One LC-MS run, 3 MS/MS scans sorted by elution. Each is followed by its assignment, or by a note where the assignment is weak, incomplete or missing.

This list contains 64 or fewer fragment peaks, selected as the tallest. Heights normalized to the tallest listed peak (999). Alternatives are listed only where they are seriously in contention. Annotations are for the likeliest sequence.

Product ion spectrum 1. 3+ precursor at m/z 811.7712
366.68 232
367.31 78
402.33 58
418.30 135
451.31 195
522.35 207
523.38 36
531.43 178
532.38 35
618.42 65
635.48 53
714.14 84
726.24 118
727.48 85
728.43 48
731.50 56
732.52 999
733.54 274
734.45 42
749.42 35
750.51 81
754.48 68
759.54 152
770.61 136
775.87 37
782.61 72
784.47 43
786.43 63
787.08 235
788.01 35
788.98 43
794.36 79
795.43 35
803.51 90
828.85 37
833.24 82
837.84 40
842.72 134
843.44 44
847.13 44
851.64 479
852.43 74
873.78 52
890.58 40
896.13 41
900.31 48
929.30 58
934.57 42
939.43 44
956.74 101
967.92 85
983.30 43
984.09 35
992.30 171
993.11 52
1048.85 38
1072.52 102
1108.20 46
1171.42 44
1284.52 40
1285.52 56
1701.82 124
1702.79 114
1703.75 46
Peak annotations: y1 at 451.31, y2 at 522.35, y3 at 635.48, y4 at 732.52, b1 at 418.30, b2 at 531.43, b6 at 890.58, b11++ at 759.54, b15++ at 956.74, b16++ at 992.30, b11-H2O++ at 750.51, y4++ or b4++ at 366.68, y5 or b5 at 803.51, y13++ or b13++ at 851.64, y13 or b13 at 1701.82, y2 isotope at 523.38, b2 isotope at 532.38, y4 isotope at 733.54
Peptide call: [TMTpro]-IISNASC[Trioxidation]TTNC[Carbamidomethyl]LAPLAK[TMTpro] (0.65)

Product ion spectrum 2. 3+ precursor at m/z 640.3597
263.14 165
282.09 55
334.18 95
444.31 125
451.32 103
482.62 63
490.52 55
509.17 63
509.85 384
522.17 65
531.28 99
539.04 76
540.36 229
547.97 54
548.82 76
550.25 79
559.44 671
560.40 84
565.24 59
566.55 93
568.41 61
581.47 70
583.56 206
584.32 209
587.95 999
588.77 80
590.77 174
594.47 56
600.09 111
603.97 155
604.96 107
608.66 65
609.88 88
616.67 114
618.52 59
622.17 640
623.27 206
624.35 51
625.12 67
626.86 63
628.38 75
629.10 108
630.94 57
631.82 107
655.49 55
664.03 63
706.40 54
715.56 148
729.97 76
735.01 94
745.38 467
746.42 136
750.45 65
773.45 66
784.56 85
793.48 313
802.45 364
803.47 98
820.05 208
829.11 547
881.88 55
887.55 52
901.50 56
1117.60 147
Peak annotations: y2 at 263.14, y3 at 334.18, y8 at 745.38, y9 at 802.45, y10 at 901.50, b6 at 887.55, b7++ at 509.85, b8 at 1117.60, b8++ at 559.44, b9++ at 587.95, b12++ at 715.56, b14++ at 793.48, b15++ at 829.11, b12-H2O++ at 706.40, b13-H2O++ at 735.01, b14-H2O++ at 784.56, b15-H2O++ at 820.05, y8 isotope at 746.42, y9 isotope at 803.47
Peptide call: [TMTpro]-ATTPVIMVGPGTGVAPF (0.90)
Molecular formula: C82[13C]7H144N18[15N]2O24S
Bond coverage: 7 of 16

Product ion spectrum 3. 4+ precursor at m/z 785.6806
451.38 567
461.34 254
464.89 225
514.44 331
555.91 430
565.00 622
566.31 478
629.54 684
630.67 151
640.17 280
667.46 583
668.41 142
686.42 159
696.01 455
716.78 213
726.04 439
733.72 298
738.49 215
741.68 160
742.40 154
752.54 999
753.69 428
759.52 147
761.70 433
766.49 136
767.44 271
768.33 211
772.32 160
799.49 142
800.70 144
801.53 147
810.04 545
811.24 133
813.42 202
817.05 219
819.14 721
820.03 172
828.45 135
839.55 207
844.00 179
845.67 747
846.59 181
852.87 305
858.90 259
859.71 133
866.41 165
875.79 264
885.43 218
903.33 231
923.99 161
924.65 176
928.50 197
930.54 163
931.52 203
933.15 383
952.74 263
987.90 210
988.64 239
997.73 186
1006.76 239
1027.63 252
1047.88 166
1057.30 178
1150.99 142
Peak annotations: y1 at 451.38, y2 at 566.31, y3 at 667.46, y4 at 738.49, y5 at 839.55, y11++ at 726.04, y12++ at 761.70, y13++ at 819.14, y14++ at 875.79, y15++ at 933.15, y16++ at 1006.76, y17++ at 1057.30, b2 at 461.34, b4 at 686.42, b5 at 799.49, b6 at 928.50, b7 at 1027.63, b12++ at 810.04, b13++ at 845.67, b15++ at 931.52
Peptide call: [TMTpro]-GVPQIEVTFDIDAN[Deamidated]GILNVTATDK[TMTpro] (0.95)
Molecular formula: C127[13C]14H229N29[15N]4O46
Bond coverage: 17 of 23

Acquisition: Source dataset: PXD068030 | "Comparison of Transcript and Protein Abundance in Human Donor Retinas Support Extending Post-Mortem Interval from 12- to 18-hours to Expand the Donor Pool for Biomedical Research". Source species: Homo sapiens. Sample details: material: retina (macular punch inferior to fovea); mixed in multiplex: post-mortem interval 12 h and 18 h, 7 donors; fraction: high pH fraction 28% acetonitrile. Proteolytic enzyme: trypsin. Spectra were acquired by CID fragmentation; the instrument was Orbitrap Eclipse. Low-resolution MS/MS; allow 0.5 m/z on fragment masses.